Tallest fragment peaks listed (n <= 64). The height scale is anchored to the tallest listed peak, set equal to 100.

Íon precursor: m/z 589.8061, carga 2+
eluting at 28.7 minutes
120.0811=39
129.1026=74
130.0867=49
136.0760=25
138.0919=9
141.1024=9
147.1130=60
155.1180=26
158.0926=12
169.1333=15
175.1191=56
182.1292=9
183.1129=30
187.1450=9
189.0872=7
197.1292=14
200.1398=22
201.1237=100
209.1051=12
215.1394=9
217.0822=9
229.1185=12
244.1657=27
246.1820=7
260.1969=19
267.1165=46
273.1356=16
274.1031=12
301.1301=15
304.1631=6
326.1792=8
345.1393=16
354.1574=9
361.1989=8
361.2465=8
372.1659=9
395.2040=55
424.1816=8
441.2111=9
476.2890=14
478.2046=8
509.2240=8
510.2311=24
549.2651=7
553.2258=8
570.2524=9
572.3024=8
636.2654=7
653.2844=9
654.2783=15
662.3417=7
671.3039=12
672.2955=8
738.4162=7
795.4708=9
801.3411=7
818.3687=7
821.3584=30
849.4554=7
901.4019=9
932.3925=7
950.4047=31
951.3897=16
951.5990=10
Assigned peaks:
147.11	y1
260.20	y2
361.25	y3
155.12	b1
326.18	b3
441.21	b4
570.25	b5
671.30	b6
818.37	b7
129.10	y1-H2O
130.09	y1-NH3
424.18	b4-NH3
553.23	b5-NH3
653.28	b6-H2O
654.28	b6-NH3
801.34	b7-NH3
901.40	b8-H2O
120.08	immonium F
Top hit: [Delta:H(2)C(2)]-KGNDETFTLK, probability 0.90
Modified residues: an acetaldehyde adduct on the N-terminus
Theoretical neutral mass: 1177.5979 Da
Matched intensity: 32%
Bonds covered: 8 of 9
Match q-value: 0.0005
Species: Proteus mirabilis

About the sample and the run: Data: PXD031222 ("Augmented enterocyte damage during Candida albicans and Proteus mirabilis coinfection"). The study covers Candida albicans and Proteus mirabilis HI4320. Sample conditions: strain: HI4320; medium: KBM cell culture medium; treatment: none (unconditioned medium); time: 5 h. The proteins had been digested by trypsin. Run on Q Exactive HF.